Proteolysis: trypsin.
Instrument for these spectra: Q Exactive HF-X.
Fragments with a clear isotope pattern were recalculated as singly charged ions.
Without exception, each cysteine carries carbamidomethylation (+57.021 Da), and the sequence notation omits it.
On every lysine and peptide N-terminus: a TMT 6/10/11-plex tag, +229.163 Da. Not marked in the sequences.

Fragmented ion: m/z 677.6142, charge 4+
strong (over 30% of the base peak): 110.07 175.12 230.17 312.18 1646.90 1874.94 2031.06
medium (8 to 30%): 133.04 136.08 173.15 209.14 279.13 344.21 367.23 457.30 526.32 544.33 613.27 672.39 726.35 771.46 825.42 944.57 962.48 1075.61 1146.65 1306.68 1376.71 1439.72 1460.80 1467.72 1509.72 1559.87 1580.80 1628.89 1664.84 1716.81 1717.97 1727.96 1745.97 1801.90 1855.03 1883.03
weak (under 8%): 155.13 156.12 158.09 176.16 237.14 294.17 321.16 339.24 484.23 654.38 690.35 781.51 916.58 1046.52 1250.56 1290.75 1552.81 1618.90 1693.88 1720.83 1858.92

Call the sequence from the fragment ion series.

For the precursor at m/z 677.6142 in charge state 4+, the neutral mass is 2706.428 Da.

The y series goes from the C-terminus, and its starting value is water plus a proton (19.018):
y1 175.12: +156.10 = R
y2 312.18: +137.06 = H
y4 484.23: +172.05 = possibly D + G
y5 613.27: +129.04 = E
y6 726.35: +113.08 = L/I
y7 825.42: +99.07 = V
y8 962.48: +137.06 = H
What is left from the last y ion to MH+: 1744.95 = residues not identified by this step

With a proton (1.007) as the starting point, the b ladder from the N-terminus reads:
b1 344.21: +343.20 = N with the terminal +229.16
b2 457.30: +113.09 = L/I
b3 544.33: +87.03 = S
b4 672.39: +128.06 = Q
b5 771.46: +99.07 = V
b7 1046.52: +275.06 = possibly C(+57.02) + D
b9 1460.80: +414.28 = possibly G + K(+229.16)
b10 1559.87: +99.07 = V
b11 1646.90: +87.03 = S
b12 1745.97: +99.07 = V
b13 1883.03: +137.06 = H

Partial sequence: NLSQV<275.06><414.28>VSVHVLE<172.05>HR. Any L could be I.

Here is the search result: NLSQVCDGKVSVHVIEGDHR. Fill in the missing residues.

C[Carbamidomethyl]D accounts for the 275.06 gap (calc. 275.058).
GK[TMT6plex] accounts for the 414.28 gap (calc. 414.279).
GD accounts for the 172.05 gap (calc. 172.048).
Total: 2706.428 Da calculated, 2706.428 Da from the precursor.

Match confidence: 0.99
What each peak is: 175.12 (y1) | 312.18 (y2) | 484.23 (y4) | 613.27 (y5) | 726.35 (y6) | 825.42 (y7) | 962.48 (y8) | 344.21 (b1) | 457.30 (b2) | 544.33 (b3) | 672.39 (b4) | 771.46 (b5) | 1046.52 (b7) | 1460.80 (b9) | 1559.87 (b10) | 1646.90 (b11) | 1745.97 (b12) | 1883.03 (b13) | 158.09 (y1-NH3) | 294.17 (y2-H2O) | 526.32 (b3-H2O) | 654.38 (b4-H2O) | 1628.89 (b11-H2O) | 1727.96 (b12-H2O) | 1618.90 (a11) | 1717.97 (a12) | 1855.03 (a13) | 209.14 (int. VH-CO) | 237.14 (int. VH) | 690.35 (int. CDGK) | 110.07 (immonium H) | 133.04 (immonium C(cam)) | 230.17 (whole tag)